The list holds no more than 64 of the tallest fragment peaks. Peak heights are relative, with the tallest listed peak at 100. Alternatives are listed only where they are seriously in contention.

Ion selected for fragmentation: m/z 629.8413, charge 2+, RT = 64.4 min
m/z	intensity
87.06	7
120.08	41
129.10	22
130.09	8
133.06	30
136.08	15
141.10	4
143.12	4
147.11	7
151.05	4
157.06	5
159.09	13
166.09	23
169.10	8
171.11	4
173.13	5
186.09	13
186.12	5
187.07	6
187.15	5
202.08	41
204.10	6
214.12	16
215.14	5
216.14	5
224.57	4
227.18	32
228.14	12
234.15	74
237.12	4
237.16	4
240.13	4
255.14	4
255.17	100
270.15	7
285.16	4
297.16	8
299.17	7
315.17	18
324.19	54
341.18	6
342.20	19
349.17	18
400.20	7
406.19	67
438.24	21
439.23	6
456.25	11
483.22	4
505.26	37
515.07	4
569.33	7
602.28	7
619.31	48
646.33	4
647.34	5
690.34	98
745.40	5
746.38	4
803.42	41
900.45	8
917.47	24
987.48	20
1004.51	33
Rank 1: (+27.99)-LISNLANVGDSK (0.85)
Formula: C53H91N15O20
Calculated monoisotopic mass: 1257.6565 Da
Error: +9.2 ppm
Intensity explained: 79%
Cleavages seen: 10 of 11
Protein: O-acetylhomoserine aminocarboxypropyltransferase (SMACR_02379, A0A8S8ZSU4)
Position in protein: 363-374
Species: Sordaria macrospora
Marked peaks: 147.11 [y1 +K], 234.15 [y2 +S], 349.17 [y3 +D], 406.19 [y4 +G], 505.26 [y5 +V], 619.31 [y6 +N], 690.34 [y7 +A], 803.42 [y8 +L], 917.47 [y9 +N], 1004.51 [y10 +S], 255.17 [b2 +(+27.99)-LI], 342.20 [b3 +S], 456.25 [b4 +N], 569.33 [b5 +L], 129.10 [y1-H2O], 130.09 [y1-NH3], 216.14 [y2-H2O], 602.28 [y6-NH3], 900.45 [y9-NH3], 987.48 [y10-NH3], 237.16 [b2-H2O], 324.19 [b3-H2O], 438.24 [b4-H2O], 227.18 [a2], 186.09 [internal AN], 186.12 [internal NV-CO], 202.08 [internal SN], 214.12 [internal NV], 228.14 [internal NL], 285.16 [internal ANV], 297.16 [internal ISN-H2O], 299.17 [internal NLA], 315.17 [internal ISN], 87.06 [imm N]

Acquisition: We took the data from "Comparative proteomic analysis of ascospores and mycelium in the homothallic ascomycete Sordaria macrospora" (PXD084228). Derived from Sordaria macrospora. Conditions of this sample: genotype: wild type; medium: SWG medium. Proteins were cut into peptides with trypsin. MS instrument: Q Exactive HF | fragmentation: HCD.